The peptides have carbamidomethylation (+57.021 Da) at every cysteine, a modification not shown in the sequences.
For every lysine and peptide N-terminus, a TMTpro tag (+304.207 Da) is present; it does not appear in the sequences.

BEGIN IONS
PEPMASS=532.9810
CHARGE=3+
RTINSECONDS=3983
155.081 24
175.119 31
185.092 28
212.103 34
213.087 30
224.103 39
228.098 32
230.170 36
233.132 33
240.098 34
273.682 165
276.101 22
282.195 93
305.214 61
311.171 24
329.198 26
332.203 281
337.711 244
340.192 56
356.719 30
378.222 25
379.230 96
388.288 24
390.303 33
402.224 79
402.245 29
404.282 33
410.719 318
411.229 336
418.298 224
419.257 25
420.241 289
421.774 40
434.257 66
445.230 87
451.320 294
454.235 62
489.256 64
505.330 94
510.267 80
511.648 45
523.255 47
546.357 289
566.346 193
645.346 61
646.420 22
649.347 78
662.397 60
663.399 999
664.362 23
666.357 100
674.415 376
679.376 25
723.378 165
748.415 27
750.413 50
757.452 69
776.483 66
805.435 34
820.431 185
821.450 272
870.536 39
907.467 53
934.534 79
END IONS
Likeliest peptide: IQQM[+15.9949]LPDK [0.99]
Elemental formula: C58[13C]14H123N13[15N]4O20S
Calculated mass: 1595.9202 Da
Bond coverage: 7 of 7
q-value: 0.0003
Residues the ladder does not order: none
Peaks accounted for: 185.092: internal-PD-CO | 213.087: internal-PD | 276.101: internal-QM[+15.9949] | 305.214: cleaved tag | 332.203: y3++ | 390.303: a1 | 418.298: b1 | 451.320: y1 | 511.648: precursor-CH4SO+++ | 546.357: b2 | 566.346: y2 | 646.420: a3 | 663.399: y3 | 674.415: b3 | 757.452: b4-CH4SO | 776.483: y4 | 821.450: b4 | 870.536: b5-CH4SO | 934.534: b5

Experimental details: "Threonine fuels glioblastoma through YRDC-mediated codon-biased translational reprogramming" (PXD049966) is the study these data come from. The sample is from Homo sapiens. Recorded for this sample: strain: GSC456; material: glioblastoma stem cells; health: glioblastoma; fraction: 04. For digestion, trypsin was used. Mass spectrometer Orbitrap Fusion Lumos, fragmentation HCD.